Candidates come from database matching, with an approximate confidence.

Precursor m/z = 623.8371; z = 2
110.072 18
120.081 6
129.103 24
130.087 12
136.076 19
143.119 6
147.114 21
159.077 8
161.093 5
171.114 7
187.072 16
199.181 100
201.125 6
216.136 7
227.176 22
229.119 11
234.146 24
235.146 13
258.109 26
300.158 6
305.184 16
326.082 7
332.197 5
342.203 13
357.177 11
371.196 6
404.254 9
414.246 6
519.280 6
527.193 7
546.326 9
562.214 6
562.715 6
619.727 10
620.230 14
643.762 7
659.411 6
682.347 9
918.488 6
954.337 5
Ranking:
* TSDNGLITIAGGK, 85%
Mods: none
Error: +2.5 ppm
Explained intensity: 16%
Protein: Glycerol-3-phosphate dehydrogenase, mitochondrial (GUT2, P32191)
Species: Saccharomyces cerevisiae
Neutral mass: 1245.660 Da
Cleavage: one end was not made by the enzyme
Order not shown by the fragments: T1-L6, T8-I9, A10-G12
Fragment assignments:
m/z 129.103: y1-H2O
m/z 130.087: y1-NH3
m/z 147.114: y1
m/z 161.093: a2
m/z 332.197: y4
m/z 546.326: y6
m/z 659.411: y7

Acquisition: Sample: Saccharomyces cerevisiae. Sample conditions: material: mitochondria; genotype: wild type; method: Orbitrap Exploris 480, DDA positive mode. The digesting enzyme was trypsin. Fragmentation used: HCD.